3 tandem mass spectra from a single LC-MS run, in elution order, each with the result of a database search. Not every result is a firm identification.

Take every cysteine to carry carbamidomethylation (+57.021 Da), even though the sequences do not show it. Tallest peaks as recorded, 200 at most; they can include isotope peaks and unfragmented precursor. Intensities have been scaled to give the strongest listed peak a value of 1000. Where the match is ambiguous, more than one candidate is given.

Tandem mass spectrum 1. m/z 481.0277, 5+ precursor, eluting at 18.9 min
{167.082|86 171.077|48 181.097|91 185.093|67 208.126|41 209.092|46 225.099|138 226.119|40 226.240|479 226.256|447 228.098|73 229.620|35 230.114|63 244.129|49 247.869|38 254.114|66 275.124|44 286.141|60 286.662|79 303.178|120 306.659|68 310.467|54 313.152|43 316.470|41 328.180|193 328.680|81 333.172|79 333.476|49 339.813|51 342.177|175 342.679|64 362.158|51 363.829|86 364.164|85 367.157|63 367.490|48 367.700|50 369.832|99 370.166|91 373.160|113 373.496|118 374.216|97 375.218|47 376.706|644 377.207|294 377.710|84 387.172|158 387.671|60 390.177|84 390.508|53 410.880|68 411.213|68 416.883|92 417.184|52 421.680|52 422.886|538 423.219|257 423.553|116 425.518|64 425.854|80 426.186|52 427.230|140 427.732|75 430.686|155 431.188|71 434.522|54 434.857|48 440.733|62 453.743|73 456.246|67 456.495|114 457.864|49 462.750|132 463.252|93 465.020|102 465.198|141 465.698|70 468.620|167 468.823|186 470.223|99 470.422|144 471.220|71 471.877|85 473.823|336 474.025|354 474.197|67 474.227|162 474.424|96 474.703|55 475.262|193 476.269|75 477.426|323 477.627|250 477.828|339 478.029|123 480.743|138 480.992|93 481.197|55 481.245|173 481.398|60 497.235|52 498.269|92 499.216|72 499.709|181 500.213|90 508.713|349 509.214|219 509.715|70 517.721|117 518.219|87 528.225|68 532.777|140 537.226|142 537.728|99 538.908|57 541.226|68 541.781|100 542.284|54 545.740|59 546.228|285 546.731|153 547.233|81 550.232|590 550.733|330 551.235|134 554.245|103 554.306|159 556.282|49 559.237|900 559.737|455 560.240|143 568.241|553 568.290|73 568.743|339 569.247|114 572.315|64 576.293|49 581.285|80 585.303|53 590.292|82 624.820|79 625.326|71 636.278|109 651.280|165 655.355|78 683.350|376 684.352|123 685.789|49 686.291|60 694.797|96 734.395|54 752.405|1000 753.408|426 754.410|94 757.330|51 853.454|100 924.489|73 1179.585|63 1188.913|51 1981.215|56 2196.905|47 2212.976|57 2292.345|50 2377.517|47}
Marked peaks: 303.178 (y3), 374.216 (y4), 475.262 (y5), 572.315 (y6), 286.662 (y6^2+), 655.355 (y7), 328.180 (y7^2+), 752.405 (y8), 376.706 (y8^2+), 853.454 (y9), 427.230 (y9^2+), 924.489 (y10), 462.750 (y10^2+), 498.269 (y11^2+), 541.781 (y12^2+), 585.303 (y13^2+), 225.099 (b2), 362.158 (b3), 499.216 (b4), 636.278 (b5), 387.172 (b6^2+), 430.686 (b7^2+), 474.197 (b8^2+), 316.470 (b8^3+), 517.721 (b9^2+), 568.241 (b10^2+), 229.620 (y5-NH3^2+), 554.306 (y6-H2O), 734.395 (y8-H2O), 367.700 (y8-H2O^2+), 453.743 (y10-H2O^2+), 532.777 (y12-H2O^2+), 576.293 (y13-H2O^2+), 624.820 (y14-H2O^2+), 421.680 (b7-H2O^2+), 465.198 (b8-H2O^2+), 508.713 (b9-H2O^2+), 559.237 (b10-H2O^2+), 651.280 (b12-H2O^2+), 694.797 (b13-H2O^2+), 471.220 (a4), 477.426 (parent-H2O^5+), 477.627 (parent-NH3^5+), 167.082 (int(PS-H2O)), 181.097 (int(PT(-18.01))), 185.093 (int(PS)), 226.119 (int(AAT-H2O)), 230.114 (int(SAA)), 244.129 (int(AAT)), 275.124 (int(HH)), 286.141 (int(STP)), 328.680 (y7^2+ isotope), 375.218 (y4 isotope), 377.207 (y8^2+ isotope), 377.710 (y8^2+ 2nd isotope), 387.671 (b6^2+ isotope), 427.732 (y9^2+ isotope), 431.188 (b7^2+ isotope), 463.252 (y10^2+ isotope), 465.698 (b8-H2O^2+ isotope), 474.703 (b8^2+ isotope), 476.269 (y5 isotope), 477.828 (parent-NH3^5+ isotope), 478.029 (parent-NH3^5+ 2nd isotope), 509.214 (b9-H2O^2+ isotope), 509.715 (b9-H2O^2+ 2nd isotope), 518.219 (b9^2+ isotope), 542.284 (y12^2+ isotope), 559.737 (b10-H2O^2+ isotope), 560.240 (b10-H2O^2+ 2nd isotope), 568.743 (b10^2+ isotope), 569.247 (b10^2+ 2nd isotope), 625.326 (y14-H2O^2+ isotope), 753.408 (y8 isotope), 754.410 (y8 2nd isotope)
Best match: HSHHHHSSSTPSSAATPT(-18.01)PTAGAR - very likely
Modified residues: dehydration on T18
Chemical formula: C99H149N37O34
Monoisotopic mass: 2400.1068 Da
Bonds covered: 20 of 23
Stretches of unproven order: H1-S2, G22-R24

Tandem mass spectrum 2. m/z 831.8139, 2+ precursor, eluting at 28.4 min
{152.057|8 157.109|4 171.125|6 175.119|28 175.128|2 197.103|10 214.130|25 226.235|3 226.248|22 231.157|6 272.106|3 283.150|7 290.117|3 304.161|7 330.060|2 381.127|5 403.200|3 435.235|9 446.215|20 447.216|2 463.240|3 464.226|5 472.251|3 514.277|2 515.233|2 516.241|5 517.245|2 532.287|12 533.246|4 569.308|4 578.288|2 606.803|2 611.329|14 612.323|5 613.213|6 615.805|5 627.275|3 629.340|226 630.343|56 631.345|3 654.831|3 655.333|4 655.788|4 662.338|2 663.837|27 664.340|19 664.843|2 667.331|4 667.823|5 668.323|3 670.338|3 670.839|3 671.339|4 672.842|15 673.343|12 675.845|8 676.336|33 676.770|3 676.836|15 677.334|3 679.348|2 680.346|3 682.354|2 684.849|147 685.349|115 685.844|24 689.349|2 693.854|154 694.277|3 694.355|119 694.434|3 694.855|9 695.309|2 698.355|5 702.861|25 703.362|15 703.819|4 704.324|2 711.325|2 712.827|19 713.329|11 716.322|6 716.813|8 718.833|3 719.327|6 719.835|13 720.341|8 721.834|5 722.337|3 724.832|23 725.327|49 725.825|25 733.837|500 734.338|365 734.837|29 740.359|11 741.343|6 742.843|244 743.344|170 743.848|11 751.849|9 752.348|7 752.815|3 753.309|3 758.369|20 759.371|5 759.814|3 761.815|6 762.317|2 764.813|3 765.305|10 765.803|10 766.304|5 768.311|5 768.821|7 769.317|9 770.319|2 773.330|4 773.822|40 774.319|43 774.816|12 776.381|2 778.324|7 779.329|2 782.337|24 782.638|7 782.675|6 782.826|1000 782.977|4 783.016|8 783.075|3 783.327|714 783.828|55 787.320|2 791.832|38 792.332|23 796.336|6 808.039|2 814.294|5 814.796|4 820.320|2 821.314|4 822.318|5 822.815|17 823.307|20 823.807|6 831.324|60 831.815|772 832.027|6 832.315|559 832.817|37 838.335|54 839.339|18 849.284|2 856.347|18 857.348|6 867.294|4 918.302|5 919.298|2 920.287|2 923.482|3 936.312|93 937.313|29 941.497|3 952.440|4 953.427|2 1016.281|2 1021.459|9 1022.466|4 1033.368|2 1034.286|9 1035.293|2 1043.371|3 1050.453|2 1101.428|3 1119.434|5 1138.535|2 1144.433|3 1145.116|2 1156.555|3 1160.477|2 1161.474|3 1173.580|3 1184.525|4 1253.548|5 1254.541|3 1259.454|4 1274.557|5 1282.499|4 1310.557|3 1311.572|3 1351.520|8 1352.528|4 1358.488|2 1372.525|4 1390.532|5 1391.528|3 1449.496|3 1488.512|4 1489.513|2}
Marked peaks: 175.119 (y1), 435.235 (y3), 532.287 (y4), 629.340 (y5), 796.336 (y6), 952.440 (y7), 1119.434 (y8), 1282.499 (y9), 1449.496 (y10), 214.130 (b2), 381.127 (b3), 867.294 (b6), 1034.286 (b7), 1488.512 (b11), 157.109 (y1-H2O), 514.277 (y4-H2O), 612.323 (y5-NH3), 698.355 (y6-H3PO4), 778.324 (y6-H2O), 1021.459 (y8-H3PO4), 1101.428 (y8-H2O), 1184.525 (y9-H3PO4), 1351.520 (y10-H3PO4), 197.103 (b2-NH3), 283.150 (b3-H3PO4), 446.215 (b4-H3PO4), 613.213 (b5-H3PO4), 769.317 (b6-H3PO4), 849.284 (b6-H2O), 936.312 (b7-H3PO4), 1016.281 (b7-H2O), 1033.368 (b8-H3PO4), 1390.532 (b11-H3PO4), 782.826 (parent-H3PO4^2+), 822.815 (parent-H2O^2+), 823.307 (parent-NH3^2+), 831.815 (parent^2+), 447.216 (b4-H3PO4 isotope), 630.343 (y5 isotope), 631.345 (y5 2nd isotope), 770.319 (b6-H3PO4 isotope), 779.329 (y6-H2O isotope), 823.807 (parent-NH3^2+ isotope), 832.315 (parent^2+ isotope), 832.817 (parent^2+ 2nd isotope), 937.313 (b7-H3PO4 isotope), 1022.466 (y8-H3PO4 isotope), 1035.293 (b7 isotope), 1352.528 (y10-H3PO4 isotope), 1391.528 (b11-H3PO4 isotope), 1489.513 (b11 isotope)
Best match: GRS(+79.97)YS(+79.97)RS(+79.97)PPPYR - likely; alternatively GRS(+79.97)Y(+79.97)SRS(+79.97)PPPYR - long shot

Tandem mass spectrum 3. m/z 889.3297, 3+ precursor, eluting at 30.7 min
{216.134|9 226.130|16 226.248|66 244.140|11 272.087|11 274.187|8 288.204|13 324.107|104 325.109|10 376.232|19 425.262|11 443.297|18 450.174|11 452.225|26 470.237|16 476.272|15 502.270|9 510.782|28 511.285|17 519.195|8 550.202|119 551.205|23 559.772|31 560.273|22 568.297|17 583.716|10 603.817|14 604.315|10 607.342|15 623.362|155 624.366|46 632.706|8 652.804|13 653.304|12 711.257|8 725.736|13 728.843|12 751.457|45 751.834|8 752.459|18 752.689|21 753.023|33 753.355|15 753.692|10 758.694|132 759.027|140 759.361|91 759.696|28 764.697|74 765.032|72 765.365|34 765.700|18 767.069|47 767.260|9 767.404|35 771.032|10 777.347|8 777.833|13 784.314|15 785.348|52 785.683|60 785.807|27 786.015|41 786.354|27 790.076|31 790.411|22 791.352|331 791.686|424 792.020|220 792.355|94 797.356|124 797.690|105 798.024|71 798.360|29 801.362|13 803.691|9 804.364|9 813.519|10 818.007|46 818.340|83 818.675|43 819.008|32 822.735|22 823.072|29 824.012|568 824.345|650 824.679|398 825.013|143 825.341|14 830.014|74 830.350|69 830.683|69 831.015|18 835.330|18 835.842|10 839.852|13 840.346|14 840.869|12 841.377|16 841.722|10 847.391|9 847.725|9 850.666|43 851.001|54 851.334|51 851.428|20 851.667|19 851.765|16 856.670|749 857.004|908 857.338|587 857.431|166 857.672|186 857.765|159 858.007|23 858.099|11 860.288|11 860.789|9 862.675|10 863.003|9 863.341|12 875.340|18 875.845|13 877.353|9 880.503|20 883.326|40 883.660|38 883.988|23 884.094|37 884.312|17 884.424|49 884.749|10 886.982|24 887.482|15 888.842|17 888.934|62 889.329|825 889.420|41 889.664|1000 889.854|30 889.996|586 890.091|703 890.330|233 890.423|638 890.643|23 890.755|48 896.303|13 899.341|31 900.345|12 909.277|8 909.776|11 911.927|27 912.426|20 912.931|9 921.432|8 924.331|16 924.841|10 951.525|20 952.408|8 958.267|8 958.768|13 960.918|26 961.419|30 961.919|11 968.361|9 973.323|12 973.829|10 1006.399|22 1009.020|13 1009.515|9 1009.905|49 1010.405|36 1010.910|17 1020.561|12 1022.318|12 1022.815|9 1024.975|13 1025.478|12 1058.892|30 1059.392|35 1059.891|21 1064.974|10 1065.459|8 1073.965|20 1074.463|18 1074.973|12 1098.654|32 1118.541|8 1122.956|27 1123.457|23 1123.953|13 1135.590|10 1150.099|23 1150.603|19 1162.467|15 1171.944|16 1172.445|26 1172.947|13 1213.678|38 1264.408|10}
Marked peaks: 288.204 (y2), 425.262 (y3), 623.362 (y5), 751.457 (y6), 376.232 (y6^2+), 880.503 (y7), 476.272 (y8^2+), 1118.541 (y9), 559.772 (y9^2+), 652.804 (y11^2+), 1058.892 (y17^2+), 1171.944 (y19^2+), 324.107 (b2), 550.202 (b4), 784.314 (b6), 899.341 (b7), 450.174 (b7^2+), 958.267 (b15^2+), 1022.318 (b16^2+), 1020.561 (y9-H3PO4), 510.782 (y9-H3PO4^2+), 1135.590 (y10-H3PO4), 568.297 (y10-H3PO4^2+), 603.817 (y11-H3PO4^2+), 751.834 (y13-H3PO4^2+), 835.330 (y14-H3PO4^2+), 1009.905 (y17-H3PO4^2+), 1122.956 (y19-H3PO4^2+), 226.130 (b2-H3PO4), 452.225 (b4-H3PO4), 801.362 (b7-H3PO4), 968.361 (b8-H3PO4), 1264.408 (b10-H3PO4), 632.706 (b10-H3PO4^2+), 725.736 (b12-H3PO4^2+), 909.277 (b15-H3PO4^2+), 973.323 (b16-H3PO4^2+), 856.670 (parent-H3PO4^3+), 883.326 (parent-H2O^3+), 889.329 (parent^3+), 325.109 (b2 isotope), 511.285 (y9-H3PO4^2+ isotope), 551.205 (b4 isotope), 560.273 (y9^2+ isotope), 604.315 (y11-H3PO4^2+ isotope), 624.366 (y5 isotope), 653.304 (y11^2+ isotope), 752.459 (y6 isotope), 857.004 (parent-H3PO4^3+ isotope), 857.338 (parent-H3PO4^3+ 2nd isotope), 857.672 (parent-H3PO4^3+ 3rd isotope), 883.660 (parent-H2O^3+ isotope), 883.988 (parent-H2O^3+ 2nd isotope), 889.664 (parent^3+ isotope), 889.996 (parent^3+ 2nd isotope), 890.330 (parent^3+ 3rd isotope), 900.345 (b7 isotope), 909.776 (b15-H3PO4^2+ isotope), 958.768 (b15^2+ isotope), 973.829 (b16-H3PO4^2+ isotope), 1010.405 (y17-H3PO4^2+ isotope), 1010.910 (y17-H3PO4^2+ 2nd isotope), 1022.815 (b16^2+ isotope), 1059.392 (y17^2+ isotope), 1059.891 (y17^2+ 2nd isotope), 1123.457 (y19-H3PO4^2+ isotope), 1123.953 (y19-H3PO4^2+ 2nd isotope), 1172.445 (y19^2+ isotope), 1172.947 (y19^2+ 2nd isotope)
Best match: RS(+79.97)PEPHDS(+79.97)S(+79.97)EADS(+79.97)AEKPTHIR - near certain
Modified residues: phosphorylation on S2, phosphorylation on S8, phosphorylation on S9 and phosphorylation on S13
Chemical formula: C96H156N32O49P4
Monoisotopic mass: 2664.9649 Da
Bonds covered: 12 of 20
Stretches of unproven order: R1-S2, P3-E4, P5-H6, S8-E10, A11-D12, P17-T18, I20-R21

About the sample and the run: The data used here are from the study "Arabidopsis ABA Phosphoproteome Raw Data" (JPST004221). Taxon: Arabidopsis thaliana. Conditions of this sample: strain: Col-0; genotype: wild type; material: shoot; treatment: abscisic acid (ABA); dose: 50 µM; time: 90 min; extract: phosphopeptide enrichment (HAMMOC). The protease used was trypsin. Acquisition: HCD on Q Exactive.